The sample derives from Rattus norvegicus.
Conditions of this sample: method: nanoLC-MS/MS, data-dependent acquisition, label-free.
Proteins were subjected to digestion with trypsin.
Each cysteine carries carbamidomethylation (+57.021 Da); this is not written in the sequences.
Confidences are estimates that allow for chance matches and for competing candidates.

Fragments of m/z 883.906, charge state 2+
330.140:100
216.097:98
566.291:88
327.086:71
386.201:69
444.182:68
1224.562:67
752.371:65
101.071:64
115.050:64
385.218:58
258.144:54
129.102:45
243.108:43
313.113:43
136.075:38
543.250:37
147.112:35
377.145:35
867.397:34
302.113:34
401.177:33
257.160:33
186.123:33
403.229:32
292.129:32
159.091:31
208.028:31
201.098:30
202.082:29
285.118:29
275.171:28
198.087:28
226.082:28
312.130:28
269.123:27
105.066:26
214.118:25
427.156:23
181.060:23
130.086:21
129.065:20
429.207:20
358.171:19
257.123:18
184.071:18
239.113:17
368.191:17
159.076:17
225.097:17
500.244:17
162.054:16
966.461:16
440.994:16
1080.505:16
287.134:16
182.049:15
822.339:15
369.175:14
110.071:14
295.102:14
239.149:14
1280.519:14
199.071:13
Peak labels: [(330.140, "b3+"), (216.097, "internal SQ"), (566.291, "y4+"), (386.201, "y3-NH3+"), (444.182, "b4+"), (1224.562, "y10+"), (752.371, "y5+"), (101.071, "imm Q"), (115.050, "b1+"), (385.218, "y3-H2O+"), (258.144, "y2-NH3+"), (129.102, "y1-H2O+"), (243.108, "internal QN"), (313.113, "b3-NH3+"), (136.075, "imm Y"), (543.250, "b5+"), (147.112, "y1+"), (867.397, "y6+"), (302.113, "internal DW"), (257.160, "y2-H2O+"), (186.123, "internal NV-CO"), (403.229, "y3+"), (292.129, "internal YQ"), (159.091, "imm W"), (202.082, "b2+"), (275.171, "y2+"), (198.087, "internal SQ-H2O"), (312.130, "b3-H2O+"), (214.118, "internal NV"), (427.156, "b4-NH3+"), (130.086, "y1-NH3+"), (429.207, "internal SQNV"), (358.171, "internal NVGS"), (257.123, "internal QQ"), (184.071, "b2-H2O+"), (966.461, "y7+"), (1080.505, "y8+")]
Interpretation: [Carbamyl]-ASQNVGSNVDWYQQK, strong
PTMs: carbamylation on the N-terminus; Molecular formula: C75H111N23O27; Theoretical neutral mass: 1765.8020 Da; Backbone bonds with an ion: 13 of 14; Neutral mass: 1765.797 Da